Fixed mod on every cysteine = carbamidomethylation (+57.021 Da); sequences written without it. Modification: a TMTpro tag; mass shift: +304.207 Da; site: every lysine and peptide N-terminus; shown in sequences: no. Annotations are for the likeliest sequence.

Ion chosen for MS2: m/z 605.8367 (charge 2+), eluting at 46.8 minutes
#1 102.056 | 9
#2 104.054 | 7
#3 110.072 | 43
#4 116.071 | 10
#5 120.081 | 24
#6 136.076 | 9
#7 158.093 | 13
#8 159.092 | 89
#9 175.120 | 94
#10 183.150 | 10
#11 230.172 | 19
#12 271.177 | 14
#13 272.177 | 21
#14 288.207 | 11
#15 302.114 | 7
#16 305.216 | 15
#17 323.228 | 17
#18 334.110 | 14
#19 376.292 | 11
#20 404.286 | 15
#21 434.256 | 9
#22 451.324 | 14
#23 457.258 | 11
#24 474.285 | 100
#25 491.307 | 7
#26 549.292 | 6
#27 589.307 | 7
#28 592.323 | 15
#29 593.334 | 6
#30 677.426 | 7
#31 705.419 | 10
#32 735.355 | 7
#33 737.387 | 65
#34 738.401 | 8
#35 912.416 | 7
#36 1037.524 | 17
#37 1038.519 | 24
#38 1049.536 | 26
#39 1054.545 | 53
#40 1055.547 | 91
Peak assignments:
  175.120 y1 +R
  288.207 y2 +L
  474.285 y3 +W
  589.307 y4 +D
  404.286 b1 +V
  737.387 b4 +SMD
  158.093 y1-NH3
  271.177 y2-NH3
  457.258 y3-NH3
  376.292 a1
  302.114 internal-DW
  334.110 internal-SMD
  104.054 Imm-M
  159.092 Imm-W
  305.216 intact tag
Putative peptide: VSMDWLR
Confidence: very strong
Mods: only the fixed ones; Molecular formula: C48[13C]7H88N12[15N]2O14S; Monoisotopic mass: 1209.6501 Da; Explained intensity: 50%; Protein match: Nonsense-mediated mRNA decay factor SMG7 (Smg7, Q5RJH6); Protein positions: 365-371; Organism: Mus musculus; Measured neutral mass: 1209.659 Da; Order not shown by the fragments: S2-M3

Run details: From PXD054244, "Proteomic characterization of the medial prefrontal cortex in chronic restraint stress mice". In terms of species, the sample is from Mus musculus. Experimental condition: material: medial prefrontal cortex. Peptides were generated by digestion with trypsin. MS used: Orbitrap Fusion Lumos.